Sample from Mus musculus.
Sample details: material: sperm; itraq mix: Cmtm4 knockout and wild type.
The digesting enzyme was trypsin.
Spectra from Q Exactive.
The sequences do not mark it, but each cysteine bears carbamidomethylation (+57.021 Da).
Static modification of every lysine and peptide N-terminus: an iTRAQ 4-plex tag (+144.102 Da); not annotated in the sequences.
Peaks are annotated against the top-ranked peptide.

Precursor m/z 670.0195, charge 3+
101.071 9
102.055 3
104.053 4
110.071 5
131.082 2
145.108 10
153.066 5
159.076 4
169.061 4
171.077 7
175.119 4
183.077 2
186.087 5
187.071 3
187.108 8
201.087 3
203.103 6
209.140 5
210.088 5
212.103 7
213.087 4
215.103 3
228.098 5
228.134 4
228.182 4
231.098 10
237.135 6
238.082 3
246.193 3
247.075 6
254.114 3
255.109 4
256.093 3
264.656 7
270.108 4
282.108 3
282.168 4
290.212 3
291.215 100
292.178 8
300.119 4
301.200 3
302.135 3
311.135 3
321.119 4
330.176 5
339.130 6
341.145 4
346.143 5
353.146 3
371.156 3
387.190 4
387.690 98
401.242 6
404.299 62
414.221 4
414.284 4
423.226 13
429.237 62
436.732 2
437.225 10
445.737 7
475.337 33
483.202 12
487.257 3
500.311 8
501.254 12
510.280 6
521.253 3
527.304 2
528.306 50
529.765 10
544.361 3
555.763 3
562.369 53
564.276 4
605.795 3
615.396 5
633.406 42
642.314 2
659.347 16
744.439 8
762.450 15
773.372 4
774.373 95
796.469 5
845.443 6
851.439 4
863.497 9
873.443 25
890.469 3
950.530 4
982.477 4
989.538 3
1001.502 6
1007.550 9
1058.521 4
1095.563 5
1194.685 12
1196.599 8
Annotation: 291.215 = y1, 387.690 = b5²⁺, 774.373 = b5, 429.237 = b2, 404.299 = y2, 562.369 = y4, 528.306 = b3, 633.406 = y5, 475.337 = y3, 873.443 = b6, 659.347 = b4, 762.450 = y6, 501.254 = b7²⁺, 483.202 = int HVMD, 145.108 = cleaved tag, 437.225 = b6²⁺, 231.098 = int TE, 529.765 = b8²⁺, 1007.550 = y9, 101.071 = Imm-Q, 863.497 = y7, 500.311 = a3, 187.108 = int DV-CO, 292.178 = b1, 744.439 = y6-H2O, 264.656 = b3²⁺, 401.242 = a2, 845.443 = a6, 203.103 = int TE-CO, 1001.502 = b7, 247.075 = int MD, 237.135 = int HV, 615.396 = y5-H2O, 346.143 = int VMD, 110.071 = Imm-H, 209.140 = int HV-CO, 330.176 = b4²⁺, 186.087 = int QG, 950.530 = y8, 564.276 = b9-H2O²⁺, 104.053 = Imm-M, 228.134 = int VQ, 159.076 = int AS, 213.087 = int TE-H2O, 1058.521 = b8, 521.253 = b8-NH3²⁺, 302.135 = int TEA, 544.361 = y4-H2O, 102.055 = Imm-E, 215.103 = int DV, 201.087 = int EA, 989.538 = y9-H2O, 183.077 = int EA-H2O, 131.082 = int AS-CO
Assignment: FHVMDVQGSTEASAIK
Reliability: 99%
Chemical formula: C82[13C]6H142N22[15N]2O27S | Precursor error: +1.4 ppm | Intensity explained: 82% | Backbone bonds with an ion: 15 of 15 | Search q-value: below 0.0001 | Precursor neutral mass: 2007.037 Da | Order taken from the database: none